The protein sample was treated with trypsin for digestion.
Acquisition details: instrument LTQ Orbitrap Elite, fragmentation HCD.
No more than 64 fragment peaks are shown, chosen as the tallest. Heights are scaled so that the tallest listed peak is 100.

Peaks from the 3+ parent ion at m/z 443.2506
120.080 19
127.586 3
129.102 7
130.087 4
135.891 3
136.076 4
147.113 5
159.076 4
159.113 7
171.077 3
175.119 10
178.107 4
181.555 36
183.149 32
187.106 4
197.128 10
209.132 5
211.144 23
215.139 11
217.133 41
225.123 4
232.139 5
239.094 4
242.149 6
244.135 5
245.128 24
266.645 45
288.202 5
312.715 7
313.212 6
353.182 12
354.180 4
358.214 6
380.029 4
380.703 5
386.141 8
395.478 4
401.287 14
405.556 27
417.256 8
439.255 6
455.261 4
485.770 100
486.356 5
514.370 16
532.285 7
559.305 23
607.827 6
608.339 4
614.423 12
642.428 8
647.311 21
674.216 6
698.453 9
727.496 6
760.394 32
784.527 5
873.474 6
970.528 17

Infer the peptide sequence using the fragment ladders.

Precursor neutral mass is 1326.730 Da (m/z 443.2506, charge state 3+).

Reading from the C-terminal end, the y series starts at water plus a proton (19.018):
y1 175.119: +156.101 = R
y2 232.139: +57.020 = G
y3 417.256: +185.117 = K(+57.02)
y4 532.285: +115.029 = D
y5 647.311: +115.026 = D
y6 760.394: +113.083 = L/I
y7 873.474: +113.080 = L/I
y8 970.528: +97.054 = P
Delta (MH+ - last y): 357.21 = a gap, left open

Series: b; read from: N-terminus; start: a proton (1.007):
b2 211.144: +210.137 = possibly L/I + P (order not shown)
b3 358.214: +147.070 = F
b4 455.261: +97.047 = P

The steps fix [210.137 Da]FPLLDDK(+57.02)GR, where a mass stands for residues that they leave open. Read L as L or I.

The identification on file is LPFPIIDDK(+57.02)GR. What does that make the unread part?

210.137 = LP (calculated 210.137)
Whole peptide: calculated 1326.730 Da, measured 1326.730.

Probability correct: 0.90
Fragment matches:
| m/z | ion |
|---|---|
| 120.080 | imm. F |
| 175.119 | y1 |
| 183.149 | a2 |
| 209.132 | y3²⁺ |
| 211.144 | b2 |
| 217.133 | int(PF-CO) |
| 232.139 | y2 |
| 245.128 | int(PF) |
| 266.645 | y4²⁺ |
| 358.214 | b3 |
| 380.703 | y6²⁺ |
| 405.556 | y10³⁺ |
| 417.256 | y3 |
| 439.255 | int(PIID) |
| 455.261 | b4 |
| 485.770 | y8²⁺ |
| 532.285 | y4 |
| 559.305 | y9²⁺ |
| 607.827 | y10²⁺ |
| 647.311 | y5 |
| 760.394 | y6 |
| 873.474 | y7 |
| 970.528 | y8 |